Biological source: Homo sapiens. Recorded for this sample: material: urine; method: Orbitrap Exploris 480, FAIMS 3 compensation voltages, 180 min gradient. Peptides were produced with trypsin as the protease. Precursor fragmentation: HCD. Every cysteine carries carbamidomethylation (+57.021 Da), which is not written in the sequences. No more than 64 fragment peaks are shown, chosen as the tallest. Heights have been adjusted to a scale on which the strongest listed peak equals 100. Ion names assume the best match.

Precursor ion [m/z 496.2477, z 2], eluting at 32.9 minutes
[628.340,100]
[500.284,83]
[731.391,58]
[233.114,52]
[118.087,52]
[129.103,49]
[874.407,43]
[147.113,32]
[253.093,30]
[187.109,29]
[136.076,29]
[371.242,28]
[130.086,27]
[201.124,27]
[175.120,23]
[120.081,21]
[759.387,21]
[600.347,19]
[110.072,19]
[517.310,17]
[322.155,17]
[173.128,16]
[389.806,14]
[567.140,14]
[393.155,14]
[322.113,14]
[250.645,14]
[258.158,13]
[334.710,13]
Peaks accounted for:
118.087: y1
233.114: y2
258.158: b2
371.242: b3
500.284: b4
250.645: b4²⁺
628.340: b5
759.387: b6
874.407: b7
600.347: a5
731.391: a6
Best candidate: RTLEQMDV
Reliability: 0.99
PTMs: none
Chemical formula: C40H70N12O15S
Error: +0.4 ppm
Source protein: Dipeptidase 1 (DPEP1, P16444)
Protein positions: 97-104
Observed mass: 990.481 Da
Order not shown by the fragments: R1-T2